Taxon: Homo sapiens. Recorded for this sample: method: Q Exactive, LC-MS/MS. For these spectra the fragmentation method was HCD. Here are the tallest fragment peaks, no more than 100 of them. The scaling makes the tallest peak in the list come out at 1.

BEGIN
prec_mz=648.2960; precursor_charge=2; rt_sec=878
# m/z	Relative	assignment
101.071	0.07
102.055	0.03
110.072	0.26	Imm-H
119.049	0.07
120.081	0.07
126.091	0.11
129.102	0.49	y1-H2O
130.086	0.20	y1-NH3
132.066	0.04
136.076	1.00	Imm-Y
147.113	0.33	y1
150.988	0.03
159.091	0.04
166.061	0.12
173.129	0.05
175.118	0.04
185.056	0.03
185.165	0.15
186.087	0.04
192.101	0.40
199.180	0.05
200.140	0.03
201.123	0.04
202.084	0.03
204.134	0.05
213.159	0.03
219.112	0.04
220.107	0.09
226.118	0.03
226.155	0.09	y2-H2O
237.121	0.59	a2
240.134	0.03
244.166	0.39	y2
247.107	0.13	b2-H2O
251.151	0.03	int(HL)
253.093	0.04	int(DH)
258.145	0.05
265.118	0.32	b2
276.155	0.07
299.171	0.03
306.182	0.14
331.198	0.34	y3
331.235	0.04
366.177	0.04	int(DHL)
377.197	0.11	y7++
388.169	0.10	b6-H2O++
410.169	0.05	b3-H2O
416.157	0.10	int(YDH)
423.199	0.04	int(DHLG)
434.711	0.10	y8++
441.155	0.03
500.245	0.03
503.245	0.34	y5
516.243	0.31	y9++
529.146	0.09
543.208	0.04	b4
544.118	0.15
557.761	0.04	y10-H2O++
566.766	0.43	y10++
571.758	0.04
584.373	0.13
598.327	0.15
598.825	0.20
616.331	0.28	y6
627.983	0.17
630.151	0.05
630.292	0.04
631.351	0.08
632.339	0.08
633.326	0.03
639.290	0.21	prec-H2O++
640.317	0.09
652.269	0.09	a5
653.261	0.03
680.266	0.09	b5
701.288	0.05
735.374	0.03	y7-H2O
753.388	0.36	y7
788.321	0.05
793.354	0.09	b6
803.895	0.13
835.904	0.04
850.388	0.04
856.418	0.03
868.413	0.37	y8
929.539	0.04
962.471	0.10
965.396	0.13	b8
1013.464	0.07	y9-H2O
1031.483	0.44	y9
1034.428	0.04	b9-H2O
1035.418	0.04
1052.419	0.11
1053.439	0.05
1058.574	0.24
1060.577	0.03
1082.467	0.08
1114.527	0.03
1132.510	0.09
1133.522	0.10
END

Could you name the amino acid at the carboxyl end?
That is lysine (K).

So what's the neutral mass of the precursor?
Take the m/z, subtract 1.00728, multiply what remains by 2, and you get 1294.577 Da.

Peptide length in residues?
It has 11 residues.

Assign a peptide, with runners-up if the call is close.
YTYDHLGDSPK
Conf.: 99%

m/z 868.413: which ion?
The annotation at m/z 868.413 is y8, which stands for the last 8 residues (DHLGDSPK), charge 1+.

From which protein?
NADH-ubiquinone oxidoreductase 75 kDa subunit, mitochondrial (NDUFS1, P28331), residues 440 to 450.

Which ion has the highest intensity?
Peak m/z 136.076 -> Imm-Y: the immonium ion of tyrosine.